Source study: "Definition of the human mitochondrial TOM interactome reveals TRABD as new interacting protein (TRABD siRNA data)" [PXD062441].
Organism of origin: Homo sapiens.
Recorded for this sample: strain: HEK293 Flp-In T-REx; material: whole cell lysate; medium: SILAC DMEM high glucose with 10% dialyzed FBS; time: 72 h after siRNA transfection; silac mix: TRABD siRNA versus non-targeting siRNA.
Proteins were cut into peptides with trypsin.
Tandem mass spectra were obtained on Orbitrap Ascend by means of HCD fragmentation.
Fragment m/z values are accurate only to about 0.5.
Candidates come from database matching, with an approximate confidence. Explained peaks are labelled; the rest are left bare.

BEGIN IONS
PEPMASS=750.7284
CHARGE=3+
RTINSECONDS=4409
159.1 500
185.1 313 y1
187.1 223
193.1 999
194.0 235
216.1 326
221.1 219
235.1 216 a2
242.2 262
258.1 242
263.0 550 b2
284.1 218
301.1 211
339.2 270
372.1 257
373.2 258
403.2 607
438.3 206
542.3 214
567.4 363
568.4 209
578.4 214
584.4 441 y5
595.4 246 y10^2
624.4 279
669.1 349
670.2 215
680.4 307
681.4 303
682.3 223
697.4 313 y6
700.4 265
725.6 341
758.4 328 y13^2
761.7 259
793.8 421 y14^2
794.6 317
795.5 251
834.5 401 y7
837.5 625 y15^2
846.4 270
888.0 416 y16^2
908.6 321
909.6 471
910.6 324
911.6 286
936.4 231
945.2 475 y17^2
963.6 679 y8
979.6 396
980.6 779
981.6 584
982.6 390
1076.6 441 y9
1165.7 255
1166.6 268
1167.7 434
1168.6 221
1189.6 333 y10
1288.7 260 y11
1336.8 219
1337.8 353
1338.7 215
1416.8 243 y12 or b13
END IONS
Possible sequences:
1. FDVNTSAVQVLIEHIGNLDR[Label:13C(6)15N(4)]: 99%
Elemental formula: C92[13C]6H158N24[15N]4O32; Precursor mass error: -2.0 ppm; Matched intensity: 31%; Backbone bonds with an ion: 14 of 19; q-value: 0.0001; Species: Homo sapiens; Neutral mass: 2249.163 Da